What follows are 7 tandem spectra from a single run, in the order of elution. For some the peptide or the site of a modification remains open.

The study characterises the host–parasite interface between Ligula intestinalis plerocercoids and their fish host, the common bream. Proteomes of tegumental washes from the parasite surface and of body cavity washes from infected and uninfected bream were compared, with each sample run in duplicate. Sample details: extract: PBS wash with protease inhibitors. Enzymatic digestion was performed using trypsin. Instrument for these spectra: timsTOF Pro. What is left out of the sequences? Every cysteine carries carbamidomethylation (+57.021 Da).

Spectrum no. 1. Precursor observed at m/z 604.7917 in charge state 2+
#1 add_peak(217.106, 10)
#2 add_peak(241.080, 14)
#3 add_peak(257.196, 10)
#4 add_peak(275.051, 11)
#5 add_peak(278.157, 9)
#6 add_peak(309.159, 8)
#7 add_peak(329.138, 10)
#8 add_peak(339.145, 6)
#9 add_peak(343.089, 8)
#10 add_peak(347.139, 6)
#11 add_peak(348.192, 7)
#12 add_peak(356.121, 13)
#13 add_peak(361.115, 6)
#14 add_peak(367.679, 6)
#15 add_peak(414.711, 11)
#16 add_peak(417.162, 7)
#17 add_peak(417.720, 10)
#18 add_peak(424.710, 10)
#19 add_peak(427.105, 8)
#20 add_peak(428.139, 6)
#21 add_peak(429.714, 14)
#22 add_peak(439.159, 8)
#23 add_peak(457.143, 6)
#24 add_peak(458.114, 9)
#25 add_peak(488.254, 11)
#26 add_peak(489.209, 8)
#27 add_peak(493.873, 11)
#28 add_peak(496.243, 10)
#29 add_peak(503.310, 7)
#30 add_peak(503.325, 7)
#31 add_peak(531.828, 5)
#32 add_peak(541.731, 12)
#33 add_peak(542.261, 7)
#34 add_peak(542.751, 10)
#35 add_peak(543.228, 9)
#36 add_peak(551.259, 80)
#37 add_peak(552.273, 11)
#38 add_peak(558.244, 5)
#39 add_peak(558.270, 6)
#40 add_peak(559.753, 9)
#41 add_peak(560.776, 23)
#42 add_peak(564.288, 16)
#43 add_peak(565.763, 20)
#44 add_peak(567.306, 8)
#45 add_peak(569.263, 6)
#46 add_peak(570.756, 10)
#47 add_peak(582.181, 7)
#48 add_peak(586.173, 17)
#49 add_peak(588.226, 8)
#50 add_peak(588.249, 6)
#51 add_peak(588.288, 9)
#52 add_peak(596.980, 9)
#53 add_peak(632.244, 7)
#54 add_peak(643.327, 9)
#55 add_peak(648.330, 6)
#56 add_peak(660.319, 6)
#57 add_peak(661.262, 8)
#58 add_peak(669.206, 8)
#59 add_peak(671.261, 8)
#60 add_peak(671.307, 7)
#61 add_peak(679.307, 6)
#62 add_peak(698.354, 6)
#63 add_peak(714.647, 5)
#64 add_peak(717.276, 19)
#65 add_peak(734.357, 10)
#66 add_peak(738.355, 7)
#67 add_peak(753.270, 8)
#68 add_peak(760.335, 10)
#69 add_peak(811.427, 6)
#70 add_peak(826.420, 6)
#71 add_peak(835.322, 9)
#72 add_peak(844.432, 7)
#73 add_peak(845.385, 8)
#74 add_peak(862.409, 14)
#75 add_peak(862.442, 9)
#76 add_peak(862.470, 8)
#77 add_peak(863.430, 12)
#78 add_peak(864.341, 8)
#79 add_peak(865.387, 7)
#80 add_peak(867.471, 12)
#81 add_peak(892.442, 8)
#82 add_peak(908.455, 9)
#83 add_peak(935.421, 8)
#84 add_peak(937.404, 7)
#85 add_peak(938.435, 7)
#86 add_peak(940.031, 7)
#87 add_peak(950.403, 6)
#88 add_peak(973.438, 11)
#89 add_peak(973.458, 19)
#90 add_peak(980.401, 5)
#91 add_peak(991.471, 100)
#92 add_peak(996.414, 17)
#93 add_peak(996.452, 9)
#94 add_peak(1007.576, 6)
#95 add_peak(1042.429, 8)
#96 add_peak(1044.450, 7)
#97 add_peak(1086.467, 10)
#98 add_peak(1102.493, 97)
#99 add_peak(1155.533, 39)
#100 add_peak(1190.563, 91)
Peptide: no reliable match

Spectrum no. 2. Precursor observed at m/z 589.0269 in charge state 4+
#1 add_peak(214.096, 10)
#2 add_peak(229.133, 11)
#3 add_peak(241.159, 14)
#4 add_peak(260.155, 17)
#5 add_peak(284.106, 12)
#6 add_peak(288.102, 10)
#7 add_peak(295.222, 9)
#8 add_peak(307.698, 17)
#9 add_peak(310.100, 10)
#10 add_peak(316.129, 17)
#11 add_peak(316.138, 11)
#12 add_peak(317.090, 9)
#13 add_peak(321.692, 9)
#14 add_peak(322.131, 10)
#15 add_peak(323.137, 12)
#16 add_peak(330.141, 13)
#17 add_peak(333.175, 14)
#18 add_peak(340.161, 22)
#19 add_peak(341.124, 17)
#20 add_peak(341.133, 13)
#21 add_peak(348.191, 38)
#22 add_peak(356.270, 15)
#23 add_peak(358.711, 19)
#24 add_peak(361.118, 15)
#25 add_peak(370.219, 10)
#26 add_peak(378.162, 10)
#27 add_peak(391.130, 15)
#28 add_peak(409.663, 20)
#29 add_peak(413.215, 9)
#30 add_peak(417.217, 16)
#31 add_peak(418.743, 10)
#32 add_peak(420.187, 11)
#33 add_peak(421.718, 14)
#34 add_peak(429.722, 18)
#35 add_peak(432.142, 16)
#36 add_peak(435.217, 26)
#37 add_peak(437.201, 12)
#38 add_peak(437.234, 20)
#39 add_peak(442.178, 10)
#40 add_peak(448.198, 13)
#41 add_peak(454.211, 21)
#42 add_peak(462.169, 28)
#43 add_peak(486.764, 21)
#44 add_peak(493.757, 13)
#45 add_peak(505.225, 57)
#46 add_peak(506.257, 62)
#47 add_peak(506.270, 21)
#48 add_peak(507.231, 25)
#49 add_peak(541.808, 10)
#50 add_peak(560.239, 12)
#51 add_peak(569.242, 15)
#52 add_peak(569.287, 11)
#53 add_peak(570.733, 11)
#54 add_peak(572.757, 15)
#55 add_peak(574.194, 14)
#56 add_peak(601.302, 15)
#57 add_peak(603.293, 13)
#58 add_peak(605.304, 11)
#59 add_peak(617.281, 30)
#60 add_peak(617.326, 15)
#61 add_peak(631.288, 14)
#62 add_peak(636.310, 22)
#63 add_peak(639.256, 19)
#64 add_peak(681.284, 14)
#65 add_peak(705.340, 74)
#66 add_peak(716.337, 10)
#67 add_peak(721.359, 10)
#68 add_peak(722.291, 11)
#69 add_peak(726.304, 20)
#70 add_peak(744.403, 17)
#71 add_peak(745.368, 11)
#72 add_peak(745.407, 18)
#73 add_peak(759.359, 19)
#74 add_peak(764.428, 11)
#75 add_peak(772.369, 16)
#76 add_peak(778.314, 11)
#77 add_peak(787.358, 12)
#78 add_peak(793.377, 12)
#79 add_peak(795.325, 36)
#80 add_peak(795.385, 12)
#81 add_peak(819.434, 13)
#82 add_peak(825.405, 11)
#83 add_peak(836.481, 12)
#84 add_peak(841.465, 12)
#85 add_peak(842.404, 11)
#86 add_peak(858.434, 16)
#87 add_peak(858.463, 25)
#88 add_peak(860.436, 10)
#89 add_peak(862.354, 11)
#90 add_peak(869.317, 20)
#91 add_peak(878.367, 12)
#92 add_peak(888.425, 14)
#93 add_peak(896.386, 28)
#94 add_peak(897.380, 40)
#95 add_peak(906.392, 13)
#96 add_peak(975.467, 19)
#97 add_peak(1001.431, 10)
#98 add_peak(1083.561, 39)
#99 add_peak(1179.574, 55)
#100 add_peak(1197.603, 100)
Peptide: not identified

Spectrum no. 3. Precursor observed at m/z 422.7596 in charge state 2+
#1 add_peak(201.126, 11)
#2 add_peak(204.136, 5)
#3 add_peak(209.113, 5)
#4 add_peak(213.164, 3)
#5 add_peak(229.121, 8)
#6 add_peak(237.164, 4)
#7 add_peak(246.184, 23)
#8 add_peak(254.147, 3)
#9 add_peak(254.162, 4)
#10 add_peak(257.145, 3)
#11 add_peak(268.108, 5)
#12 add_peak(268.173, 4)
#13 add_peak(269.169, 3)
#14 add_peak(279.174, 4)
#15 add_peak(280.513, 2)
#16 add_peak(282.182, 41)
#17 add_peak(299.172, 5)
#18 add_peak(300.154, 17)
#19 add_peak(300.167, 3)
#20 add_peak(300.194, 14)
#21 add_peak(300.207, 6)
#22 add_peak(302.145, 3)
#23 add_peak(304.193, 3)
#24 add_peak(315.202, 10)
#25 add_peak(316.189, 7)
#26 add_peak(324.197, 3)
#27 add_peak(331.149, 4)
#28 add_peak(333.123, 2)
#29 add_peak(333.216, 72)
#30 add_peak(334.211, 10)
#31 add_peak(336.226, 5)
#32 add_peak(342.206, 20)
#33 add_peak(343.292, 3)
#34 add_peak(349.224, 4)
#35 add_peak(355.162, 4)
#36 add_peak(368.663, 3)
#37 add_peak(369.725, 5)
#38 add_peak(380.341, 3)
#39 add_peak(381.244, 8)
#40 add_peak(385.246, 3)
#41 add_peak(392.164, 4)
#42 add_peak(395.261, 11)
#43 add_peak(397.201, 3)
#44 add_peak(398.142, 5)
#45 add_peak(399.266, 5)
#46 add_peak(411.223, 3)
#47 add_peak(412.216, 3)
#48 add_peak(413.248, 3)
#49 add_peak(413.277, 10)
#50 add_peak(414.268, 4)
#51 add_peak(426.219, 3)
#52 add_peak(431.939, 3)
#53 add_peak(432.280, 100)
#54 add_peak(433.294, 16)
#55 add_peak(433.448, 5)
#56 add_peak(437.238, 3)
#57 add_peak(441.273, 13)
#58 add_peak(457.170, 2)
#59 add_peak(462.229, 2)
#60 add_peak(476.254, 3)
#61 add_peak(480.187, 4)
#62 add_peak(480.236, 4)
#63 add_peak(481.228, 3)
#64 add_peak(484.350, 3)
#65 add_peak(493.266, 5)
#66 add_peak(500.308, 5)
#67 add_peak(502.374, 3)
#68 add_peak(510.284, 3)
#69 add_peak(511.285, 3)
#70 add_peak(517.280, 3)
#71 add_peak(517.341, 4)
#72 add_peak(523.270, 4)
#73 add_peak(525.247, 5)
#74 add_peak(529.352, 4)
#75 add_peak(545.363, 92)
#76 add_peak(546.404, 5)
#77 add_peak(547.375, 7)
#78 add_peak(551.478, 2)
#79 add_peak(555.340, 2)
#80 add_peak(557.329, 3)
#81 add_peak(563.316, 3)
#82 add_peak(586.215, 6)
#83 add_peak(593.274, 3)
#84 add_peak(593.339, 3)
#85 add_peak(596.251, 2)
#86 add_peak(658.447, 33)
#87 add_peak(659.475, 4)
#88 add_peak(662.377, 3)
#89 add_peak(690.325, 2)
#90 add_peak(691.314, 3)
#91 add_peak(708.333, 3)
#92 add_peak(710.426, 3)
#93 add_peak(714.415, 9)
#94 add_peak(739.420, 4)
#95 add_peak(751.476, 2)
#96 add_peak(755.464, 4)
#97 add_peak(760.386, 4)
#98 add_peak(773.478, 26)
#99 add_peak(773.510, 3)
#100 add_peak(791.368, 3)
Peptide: ADILVSVK, probability 95%
Backbone bonds with an ion: 5 of 7
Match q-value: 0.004
Order not fixed by the main ion series: S6-K8
Labelled peaks:
b3	300.154
y3-H2O	315.202
y3-NH3	316.189
y3	333.216
int ILVS	413.277
y4-H2O	414.268
y4	432.280
y5	545.363
y6	658.447
y7-H2O	755.464
y7	773.478

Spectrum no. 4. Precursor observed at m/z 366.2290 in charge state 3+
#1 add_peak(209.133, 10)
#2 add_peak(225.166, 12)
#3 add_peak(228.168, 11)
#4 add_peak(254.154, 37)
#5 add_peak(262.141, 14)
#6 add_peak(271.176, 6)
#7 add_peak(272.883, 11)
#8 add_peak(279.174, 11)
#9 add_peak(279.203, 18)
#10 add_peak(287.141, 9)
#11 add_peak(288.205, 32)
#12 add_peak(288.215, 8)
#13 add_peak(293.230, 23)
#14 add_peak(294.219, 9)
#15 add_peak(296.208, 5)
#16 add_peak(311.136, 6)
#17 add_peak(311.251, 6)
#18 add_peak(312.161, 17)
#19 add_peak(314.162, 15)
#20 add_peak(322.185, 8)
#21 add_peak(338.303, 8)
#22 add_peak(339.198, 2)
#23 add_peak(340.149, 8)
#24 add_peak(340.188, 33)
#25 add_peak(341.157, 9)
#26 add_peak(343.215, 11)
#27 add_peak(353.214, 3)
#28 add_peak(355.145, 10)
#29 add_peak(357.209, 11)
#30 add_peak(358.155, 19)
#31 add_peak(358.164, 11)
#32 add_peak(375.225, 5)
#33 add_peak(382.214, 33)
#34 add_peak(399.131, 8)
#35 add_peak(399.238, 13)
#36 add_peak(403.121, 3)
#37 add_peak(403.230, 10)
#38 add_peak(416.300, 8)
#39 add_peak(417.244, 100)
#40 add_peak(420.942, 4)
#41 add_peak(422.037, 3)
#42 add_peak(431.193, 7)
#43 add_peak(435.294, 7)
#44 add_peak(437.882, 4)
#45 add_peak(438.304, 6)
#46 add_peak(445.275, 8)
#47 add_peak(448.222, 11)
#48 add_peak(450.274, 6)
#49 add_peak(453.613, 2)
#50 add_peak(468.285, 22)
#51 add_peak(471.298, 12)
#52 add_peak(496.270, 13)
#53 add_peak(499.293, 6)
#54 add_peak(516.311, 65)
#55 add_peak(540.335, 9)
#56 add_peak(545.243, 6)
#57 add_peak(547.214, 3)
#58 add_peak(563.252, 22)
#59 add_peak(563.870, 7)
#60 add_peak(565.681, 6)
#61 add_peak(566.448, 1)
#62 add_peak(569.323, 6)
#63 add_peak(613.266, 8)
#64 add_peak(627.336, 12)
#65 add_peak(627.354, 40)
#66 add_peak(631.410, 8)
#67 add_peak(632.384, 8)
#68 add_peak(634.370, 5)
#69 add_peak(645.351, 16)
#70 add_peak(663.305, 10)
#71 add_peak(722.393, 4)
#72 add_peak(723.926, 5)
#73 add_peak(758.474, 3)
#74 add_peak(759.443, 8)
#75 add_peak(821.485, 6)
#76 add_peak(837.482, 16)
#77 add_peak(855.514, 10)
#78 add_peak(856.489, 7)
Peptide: no reliable match

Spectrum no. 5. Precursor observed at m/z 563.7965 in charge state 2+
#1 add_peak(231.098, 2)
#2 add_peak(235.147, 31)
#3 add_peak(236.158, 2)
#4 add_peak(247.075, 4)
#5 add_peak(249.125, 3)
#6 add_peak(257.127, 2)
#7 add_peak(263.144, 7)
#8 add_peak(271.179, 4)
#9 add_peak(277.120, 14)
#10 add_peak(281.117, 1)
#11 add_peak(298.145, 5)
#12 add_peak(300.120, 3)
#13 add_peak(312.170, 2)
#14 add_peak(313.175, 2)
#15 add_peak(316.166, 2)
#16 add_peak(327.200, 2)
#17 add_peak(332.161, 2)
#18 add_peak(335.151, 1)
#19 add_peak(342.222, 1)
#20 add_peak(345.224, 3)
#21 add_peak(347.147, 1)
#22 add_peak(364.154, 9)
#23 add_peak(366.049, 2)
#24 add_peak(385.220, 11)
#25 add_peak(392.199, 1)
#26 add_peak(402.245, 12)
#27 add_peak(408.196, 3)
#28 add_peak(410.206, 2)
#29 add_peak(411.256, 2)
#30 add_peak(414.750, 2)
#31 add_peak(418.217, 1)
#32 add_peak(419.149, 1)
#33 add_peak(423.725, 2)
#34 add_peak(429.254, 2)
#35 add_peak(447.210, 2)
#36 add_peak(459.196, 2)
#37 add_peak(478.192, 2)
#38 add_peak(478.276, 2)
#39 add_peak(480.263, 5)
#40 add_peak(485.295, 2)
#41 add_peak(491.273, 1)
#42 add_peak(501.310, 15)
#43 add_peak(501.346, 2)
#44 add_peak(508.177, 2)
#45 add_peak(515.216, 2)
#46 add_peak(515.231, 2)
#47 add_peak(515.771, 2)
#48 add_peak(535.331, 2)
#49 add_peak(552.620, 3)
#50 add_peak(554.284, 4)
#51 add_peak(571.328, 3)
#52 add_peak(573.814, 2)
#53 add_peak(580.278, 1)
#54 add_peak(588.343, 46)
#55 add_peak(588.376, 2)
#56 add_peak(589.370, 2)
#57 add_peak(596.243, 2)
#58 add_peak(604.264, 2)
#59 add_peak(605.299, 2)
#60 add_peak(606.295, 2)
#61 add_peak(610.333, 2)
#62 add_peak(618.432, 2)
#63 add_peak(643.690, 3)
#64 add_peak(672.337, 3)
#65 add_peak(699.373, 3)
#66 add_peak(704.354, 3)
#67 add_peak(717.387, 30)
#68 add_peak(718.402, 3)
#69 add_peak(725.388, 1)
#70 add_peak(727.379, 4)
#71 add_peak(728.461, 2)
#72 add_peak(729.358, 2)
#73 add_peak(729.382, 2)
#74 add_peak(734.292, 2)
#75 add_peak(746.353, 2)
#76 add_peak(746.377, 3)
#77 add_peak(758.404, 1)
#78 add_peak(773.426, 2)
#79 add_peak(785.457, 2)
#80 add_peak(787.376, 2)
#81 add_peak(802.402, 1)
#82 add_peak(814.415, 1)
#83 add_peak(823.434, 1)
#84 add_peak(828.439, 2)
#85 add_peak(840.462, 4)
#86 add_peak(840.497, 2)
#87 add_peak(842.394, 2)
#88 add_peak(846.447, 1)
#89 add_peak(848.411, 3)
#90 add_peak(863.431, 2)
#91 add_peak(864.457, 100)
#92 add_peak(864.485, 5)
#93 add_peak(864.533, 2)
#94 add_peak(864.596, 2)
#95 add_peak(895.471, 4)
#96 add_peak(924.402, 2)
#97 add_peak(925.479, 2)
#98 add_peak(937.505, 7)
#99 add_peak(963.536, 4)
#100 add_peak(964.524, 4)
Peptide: YVFESVGGIR, probability 98%
Backbone bonds with an ion: 7 of 9
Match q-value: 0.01
Order not fixed by the main ion series: G8-R10
Labelled peaks:
a2	235.147
y2-NH3	271.179
int VGGI	327.200
y3	345.224
y4-NH3	385.220
b3-H2O	392.199
y4	402.245
b3	410.206
y8-H2O^2+	423.725
y5	501.310
y6-NH3	571.328
y6	588.343
y7-H2O	699.373
y7	717.387
y8-H2O	846.447
y8	864.457
y9	963.536

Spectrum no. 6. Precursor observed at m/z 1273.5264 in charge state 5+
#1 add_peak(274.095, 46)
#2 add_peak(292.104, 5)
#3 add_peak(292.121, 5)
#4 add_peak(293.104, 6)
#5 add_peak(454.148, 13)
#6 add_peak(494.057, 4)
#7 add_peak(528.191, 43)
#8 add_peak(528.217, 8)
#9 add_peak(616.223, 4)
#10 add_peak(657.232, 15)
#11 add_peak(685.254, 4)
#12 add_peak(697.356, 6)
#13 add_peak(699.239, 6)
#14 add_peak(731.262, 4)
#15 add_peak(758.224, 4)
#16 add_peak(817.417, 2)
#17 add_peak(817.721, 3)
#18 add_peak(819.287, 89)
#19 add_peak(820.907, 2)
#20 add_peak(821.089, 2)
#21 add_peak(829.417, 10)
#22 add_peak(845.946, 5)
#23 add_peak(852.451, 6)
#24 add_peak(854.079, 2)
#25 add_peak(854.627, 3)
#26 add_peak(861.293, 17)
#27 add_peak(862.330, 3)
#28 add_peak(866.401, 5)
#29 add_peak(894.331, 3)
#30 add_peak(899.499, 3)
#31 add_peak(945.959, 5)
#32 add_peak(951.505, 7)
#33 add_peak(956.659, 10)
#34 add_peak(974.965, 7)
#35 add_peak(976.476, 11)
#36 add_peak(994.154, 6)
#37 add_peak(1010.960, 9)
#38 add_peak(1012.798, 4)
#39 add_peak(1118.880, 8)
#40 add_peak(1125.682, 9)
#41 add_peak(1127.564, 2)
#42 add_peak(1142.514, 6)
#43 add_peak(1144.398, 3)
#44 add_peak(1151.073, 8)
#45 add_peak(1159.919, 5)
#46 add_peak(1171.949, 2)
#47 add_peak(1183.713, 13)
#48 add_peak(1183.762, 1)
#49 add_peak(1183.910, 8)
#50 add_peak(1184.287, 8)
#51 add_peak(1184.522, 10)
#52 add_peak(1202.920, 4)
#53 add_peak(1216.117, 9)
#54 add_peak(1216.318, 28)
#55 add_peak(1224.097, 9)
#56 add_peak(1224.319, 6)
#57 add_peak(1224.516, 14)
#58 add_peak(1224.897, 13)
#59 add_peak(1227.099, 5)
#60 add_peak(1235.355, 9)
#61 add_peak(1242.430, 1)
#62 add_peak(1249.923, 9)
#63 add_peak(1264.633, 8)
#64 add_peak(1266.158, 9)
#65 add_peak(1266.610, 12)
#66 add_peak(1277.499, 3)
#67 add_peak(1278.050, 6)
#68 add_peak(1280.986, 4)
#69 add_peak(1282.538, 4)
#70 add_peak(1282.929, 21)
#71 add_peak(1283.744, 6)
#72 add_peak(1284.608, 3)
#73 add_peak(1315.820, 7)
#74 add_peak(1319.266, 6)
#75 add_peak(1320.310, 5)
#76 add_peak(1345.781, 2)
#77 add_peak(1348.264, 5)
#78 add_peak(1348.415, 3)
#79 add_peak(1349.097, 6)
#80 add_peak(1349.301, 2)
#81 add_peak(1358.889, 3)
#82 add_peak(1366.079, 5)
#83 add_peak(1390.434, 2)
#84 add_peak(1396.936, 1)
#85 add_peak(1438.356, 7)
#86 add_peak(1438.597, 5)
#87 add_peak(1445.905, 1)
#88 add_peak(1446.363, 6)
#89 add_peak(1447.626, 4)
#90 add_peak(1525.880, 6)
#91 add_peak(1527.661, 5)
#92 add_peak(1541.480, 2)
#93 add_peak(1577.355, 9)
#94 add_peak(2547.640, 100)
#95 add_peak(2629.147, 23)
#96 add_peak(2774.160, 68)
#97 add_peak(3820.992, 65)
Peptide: none found

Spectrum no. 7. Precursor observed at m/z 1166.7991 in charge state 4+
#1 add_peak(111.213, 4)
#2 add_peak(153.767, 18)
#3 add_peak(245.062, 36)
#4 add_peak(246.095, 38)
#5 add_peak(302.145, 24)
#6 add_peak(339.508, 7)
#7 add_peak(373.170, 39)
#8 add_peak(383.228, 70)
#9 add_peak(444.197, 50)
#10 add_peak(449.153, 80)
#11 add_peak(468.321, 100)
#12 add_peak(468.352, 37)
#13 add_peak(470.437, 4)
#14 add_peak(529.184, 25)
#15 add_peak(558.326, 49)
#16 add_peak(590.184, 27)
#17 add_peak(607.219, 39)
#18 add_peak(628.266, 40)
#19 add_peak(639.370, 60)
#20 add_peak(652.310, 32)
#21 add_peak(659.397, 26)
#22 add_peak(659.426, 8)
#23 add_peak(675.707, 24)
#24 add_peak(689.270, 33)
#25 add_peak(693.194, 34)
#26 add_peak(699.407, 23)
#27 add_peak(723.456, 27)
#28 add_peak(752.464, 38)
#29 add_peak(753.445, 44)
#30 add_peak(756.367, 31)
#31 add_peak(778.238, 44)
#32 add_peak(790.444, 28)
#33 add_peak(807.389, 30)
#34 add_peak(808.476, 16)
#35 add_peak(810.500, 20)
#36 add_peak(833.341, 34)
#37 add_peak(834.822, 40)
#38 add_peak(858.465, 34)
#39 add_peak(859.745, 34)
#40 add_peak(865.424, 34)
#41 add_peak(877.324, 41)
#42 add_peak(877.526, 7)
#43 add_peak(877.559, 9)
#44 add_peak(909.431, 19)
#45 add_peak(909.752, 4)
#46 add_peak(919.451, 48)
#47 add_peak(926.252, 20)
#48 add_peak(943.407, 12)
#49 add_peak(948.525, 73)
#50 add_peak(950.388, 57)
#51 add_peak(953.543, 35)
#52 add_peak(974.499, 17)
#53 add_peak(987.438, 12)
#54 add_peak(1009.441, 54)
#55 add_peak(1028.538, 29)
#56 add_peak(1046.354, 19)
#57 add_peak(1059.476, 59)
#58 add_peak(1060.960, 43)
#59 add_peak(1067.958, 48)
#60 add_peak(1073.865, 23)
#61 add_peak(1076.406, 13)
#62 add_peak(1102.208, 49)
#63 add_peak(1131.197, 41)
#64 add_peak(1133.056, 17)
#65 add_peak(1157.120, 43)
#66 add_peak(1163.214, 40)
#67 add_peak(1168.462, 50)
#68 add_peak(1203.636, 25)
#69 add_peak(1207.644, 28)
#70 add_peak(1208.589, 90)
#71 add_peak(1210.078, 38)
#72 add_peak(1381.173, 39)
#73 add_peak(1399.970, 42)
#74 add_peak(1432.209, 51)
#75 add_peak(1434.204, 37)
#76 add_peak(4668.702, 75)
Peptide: unidentified